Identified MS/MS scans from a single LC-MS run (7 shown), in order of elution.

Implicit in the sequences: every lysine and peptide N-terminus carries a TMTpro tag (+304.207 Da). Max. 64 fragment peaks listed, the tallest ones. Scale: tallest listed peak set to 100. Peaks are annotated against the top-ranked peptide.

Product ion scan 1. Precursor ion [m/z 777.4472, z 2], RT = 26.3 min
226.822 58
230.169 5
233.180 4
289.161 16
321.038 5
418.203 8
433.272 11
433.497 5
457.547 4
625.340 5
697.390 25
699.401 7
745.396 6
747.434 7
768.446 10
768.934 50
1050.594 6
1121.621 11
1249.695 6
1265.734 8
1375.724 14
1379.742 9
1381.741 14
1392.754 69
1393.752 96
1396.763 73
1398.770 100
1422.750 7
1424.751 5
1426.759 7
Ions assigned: y2 +NR = 289.16 | y3 +E = 418.20 | y7 = 1121.62 | b1 +Q = 433.27 | b6 = 1265.73 | parent-H2O(2+) = 768.45 | parent-NH3(2+) = 768.93
Best hit: QAAKEENR
Estimated confidence: 0.98

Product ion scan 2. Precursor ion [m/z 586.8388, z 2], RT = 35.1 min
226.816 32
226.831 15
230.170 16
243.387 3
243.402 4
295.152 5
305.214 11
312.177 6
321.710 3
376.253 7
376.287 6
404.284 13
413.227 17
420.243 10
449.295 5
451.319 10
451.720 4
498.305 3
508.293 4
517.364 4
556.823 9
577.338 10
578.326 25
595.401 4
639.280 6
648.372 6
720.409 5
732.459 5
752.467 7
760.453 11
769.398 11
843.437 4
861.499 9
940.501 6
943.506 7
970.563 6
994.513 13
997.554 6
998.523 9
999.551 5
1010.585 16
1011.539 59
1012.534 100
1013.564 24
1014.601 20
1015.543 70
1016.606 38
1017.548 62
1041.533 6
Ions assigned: y2 +HR = 312.18 | y3 +T = 413.23 | y6 +LNE = 769.40 | b1 +V = 404.28 | b2 +L = 517.36 | b4 +NE = 760.45 | b5 +T = 861.50 | y2-NH3 = 295.15 | y5-NH3 = 639.28 | a1 = 376.29 | a4 = 732.46 | parent-NH3(2+) = 578.33 | intact tag = 305.21
Best hit: VLNETHR
Estimated confidence: 0.90

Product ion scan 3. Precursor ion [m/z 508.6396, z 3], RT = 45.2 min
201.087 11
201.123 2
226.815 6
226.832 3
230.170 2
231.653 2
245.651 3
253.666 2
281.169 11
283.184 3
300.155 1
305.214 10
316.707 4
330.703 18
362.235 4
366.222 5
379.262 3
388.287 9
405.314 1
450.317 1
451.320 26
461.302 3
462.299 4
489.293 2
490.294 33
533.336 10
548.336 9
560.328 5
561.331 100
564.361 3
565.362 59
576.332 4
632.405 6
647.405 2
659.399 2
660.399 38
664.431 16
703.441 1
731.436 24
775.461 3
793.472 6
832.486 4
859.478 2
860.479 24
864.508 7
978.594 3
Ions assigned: y1 +K = 451.32 | y2 +N = 565.36 | y2(2+) = 283.18 | y3 +V = 664.43 | y4 +E = 793.47 | y5 +A = 864.51 | b1 +G = 362.24 | b2 +Q = 490.29 | b3 +A = 561.33 | b4 +V = 660.40 | b5 +A = 731.44 | b6 +E = 860.48 | y2-NH3 = 548.34 | y3-NH3 = 647.41 | y4-H2O = 775.46 | a2 = 462.30 | a3 = 533.34 | a4 = 632.41 | a5 = 703.44 | a6 = 832.49 | int. AE = 201.09 | int. VAE = 300.16 | intact tag = 305.21
Best hit: GQAVAEVNK
Estimated confidence: 0.99

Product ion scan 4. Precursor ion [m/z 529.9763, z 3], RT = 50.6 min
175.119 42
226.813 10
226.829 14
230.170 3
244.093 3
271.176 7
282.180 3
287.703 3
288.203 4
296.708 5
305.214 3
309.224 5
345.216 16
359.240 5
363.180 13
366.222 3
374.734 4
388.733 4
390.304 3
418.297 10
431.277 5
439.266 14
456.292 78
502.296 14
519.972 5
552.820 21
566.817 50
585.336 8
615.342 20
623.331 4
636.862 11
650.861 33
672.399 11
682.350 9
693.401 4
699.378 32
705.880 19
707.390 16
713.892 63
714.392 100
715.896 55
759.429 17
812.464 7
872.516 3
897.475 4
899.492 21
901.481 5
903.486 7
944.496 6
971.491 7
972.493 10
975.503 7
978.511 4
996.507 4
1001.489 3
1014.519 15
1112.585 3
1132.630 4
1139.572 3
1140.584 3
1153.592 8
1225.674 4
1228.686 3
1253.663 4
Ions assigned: y1 +R = 175.12 | y2 +L = 288.20 | y3 +A = 359.24 | y4 +P = 456.29 | y5 +E = 585.34 | y6 +N = 699.38 | y7 +I = 812.46 | y8 +S = 899.49 | y9 +D = 1014.52 | b1 +I = 418.30 | b2(2+) +R = 287.70 | b3(2+) +D = 345.22 | b4(2+) +S = 388.73 | b6(2+) +IN = 502.30 | b7 +E = 1132.63 | b7(2+) = 566.82 | b8(2+) +P = 615.34 | b9(2+) +A = 650.86 | y2-NH3 = 271.18 | y4-NH3 = 439.27 | y6-NH3 = 682.35 | y9-H2O = 996.51 | y10-NH3 = 1153.59 | b3-NH3 = 672.40 | b4-NH3 = 759.43 | b5-NH3 = 872.52 | a1 = 390.30 | int. NE = 244.09 | int. PAL = 282.18 | intact tag = 305.21
Best hit: IRDSINEPALR
Estimated confidence: 0.99

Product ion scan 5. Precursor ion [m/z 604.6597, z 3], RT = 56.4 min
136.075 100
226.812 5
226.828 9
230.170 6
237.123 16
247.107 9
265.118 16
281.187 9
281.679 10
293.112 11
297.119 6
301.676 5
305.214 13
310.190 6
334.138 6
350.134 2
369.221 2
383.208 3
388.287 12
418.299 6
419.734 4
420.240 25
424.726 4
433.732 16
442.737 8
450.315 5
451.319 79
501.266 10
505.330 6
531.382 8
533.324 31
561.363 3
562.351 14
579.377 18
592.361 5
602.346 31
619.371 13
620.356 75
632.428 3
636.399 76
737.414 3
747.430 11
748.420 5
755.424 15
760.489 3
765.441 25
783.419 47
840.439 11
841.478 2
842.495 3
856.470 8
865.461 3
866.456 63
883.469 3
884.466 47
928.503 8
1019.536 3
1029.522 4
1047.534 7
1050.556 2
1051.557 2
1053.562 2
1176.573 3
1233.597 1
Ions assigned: y1 +K = 451.32 | y2 +Q = 579.38 | y3 +G = 636.40 | y4 +E = 765.44 | y5 +Y = 928.50 | b1 +D = 420.24 | b2 +L = 533.32 | b3 +S = 620.36 | b4 +Y = 783.42 | b5 +T = 884.47 | b6 +Y = 1047.53 | b7 +E = 1176.57 | b8 +G = 1233.60 | y2-H2O = 561.36 | y2-NH3 = 562.35 | y2-NH3(2+) = 281.68 | y3-NH3 = 619.37 | y3-NH3(2+) = 310.19 | y4-H2O = 747.43 | y4-NH3 = 748.42 | b3-H2O = 602.35 | b5-H2O = 866.46 | b6-H2O = 1029.52 | a2 = 505.33 | a3 = 592.36 | a4 = 755.42 | a5 = 856.47 | a6 = 1019.54 | int. YT-CO = 237.12 | int. YT-H2O = 247.11 | int. YT = 265.12 | int. YE = 293.11 | int. YEG = 350.13 | Imm-Y = 136.08 | intact tag = 305.21
Best hit: DLSYTYEGQK
Estimated confidence: 0.99

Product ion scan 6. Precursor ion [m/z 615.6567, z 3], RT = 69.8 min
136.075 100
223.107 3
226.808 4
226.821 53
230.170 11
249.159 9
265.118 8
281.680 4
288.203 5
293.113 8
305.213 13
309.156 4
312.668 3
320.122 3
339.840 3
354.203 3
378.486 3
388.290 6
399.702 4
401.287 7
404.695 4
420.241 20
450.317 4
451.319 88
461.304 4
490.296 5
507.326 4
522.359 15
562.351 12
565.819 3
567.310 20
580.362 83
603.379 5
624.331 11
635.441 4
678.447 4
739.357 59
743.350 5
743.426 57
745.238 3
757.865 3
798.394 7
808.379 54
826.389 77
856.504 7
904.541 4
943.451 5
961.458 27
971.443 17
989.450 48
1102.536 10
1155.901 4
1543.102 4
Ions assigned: y1 +K = 451.32 | y2 +E = 580.36 | y3 +Y = 743.43 | y4 +L = 856.50 | b1 +D = 420.24 | b2 +F = 567.31 | b3 +G = 624.33 | b4 +D = 739.36 | b5 +S = 826.39 | b6 +Y = 989.45 | b7 +L = 1102.54 | y2-H2O = 562.35 | y2-H2O(2+) = 281.68 | b5-H2O = 808.38 | b6-H2O = 971.44 | a5 = 798.39 | a6 = 961.46 | int. YE-CO = 265.12 | int. YE = 293.11 | int. FGD = 320.12 | Imm-Y = 136.08 | intact tag = 305.21
Best hit: DFGDSYLYEK
Estimated confidence: 0.99

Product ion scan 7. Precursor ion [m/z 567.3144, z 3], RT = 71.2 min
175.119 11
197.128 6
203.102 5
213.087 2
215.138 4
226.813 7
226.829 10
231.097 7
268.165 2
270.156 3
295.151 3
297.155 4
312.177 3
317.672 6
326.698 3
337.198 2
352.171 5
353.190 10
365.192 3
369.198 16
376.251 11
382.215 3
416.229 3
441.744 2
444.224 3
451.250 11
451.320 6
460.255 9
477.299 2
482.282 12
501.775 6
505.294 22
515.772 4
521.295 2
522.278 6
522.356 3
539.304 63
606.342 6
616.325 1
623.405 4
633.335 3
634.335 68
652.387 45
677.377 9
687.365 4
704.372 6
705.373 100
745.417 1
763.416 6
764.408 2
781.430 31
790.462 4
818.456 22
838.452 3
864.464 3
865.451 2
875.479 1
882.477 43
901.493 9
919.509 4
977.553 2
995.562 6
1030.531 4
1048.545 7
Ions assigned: y1 +R = 175.12 | y2 +H = 312.18 | y3 +G = 369.20 | y4 +L = 482.28 | y5 +G = 539.30 | y5(2+) = 270.16 | y6 +L = 652.39 | y6(2+) = 326.70 | y7 +E = 781.43 | y8 +T = 882.48 | y8(2+) = 441.74 | y9 +L = 995.56 | b1 +A = 376.25 | b2 +E = 505.29 | b3 +E = 634.34 | b4 +A = 705.37 | b5 +L = 818.46 | b6 +T = 919.51 | b7 +E = 1048.55 | b12(2+) = 763.42 | y2-NH3 = 295.15 | y3-NH3 = 352.17 | y5-NH3 = 522.28 | y7-NH3 = 764.41 | y7-H2O(2+) = 382.22 | y8-H2O = 864.46 | y8-NH3 = 865.45 | y9-H2O = 977.55 | b3-H2O = 616.33 | b4-H2O = 687.37 | b6-H2O = 901.49 | b7-H2O = 1030.53 | a2 = 477.30 | a3 = 606.34 | a4 = 677.38 | a5 = 790.46 | int. LT-H2O = 197.13 | int. TE-CO = 203.10 | int. TE-H2O = 213.09 | int. LT = 215.14 | int. TE = 231.10 | int. GLGH = 365.19
Best hit: AEEALTELGLGHR
Estimated confidence: 0.99

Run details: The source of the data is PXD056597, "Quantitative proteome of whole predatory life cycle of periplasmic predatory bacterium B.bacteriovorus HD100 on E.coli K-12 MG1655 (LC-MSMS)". The origin of the sample is Bdellovibrio bacteriovorus HD100. Recorded for this sample: strain: HD100 and K-12 MG1655; material: cell pellet; genotype: wild type; medium: Ca/HEPES buffer. The proteins were cleaved with trypsin. Analysis was carried out on Orbitrap Fusion Lumos.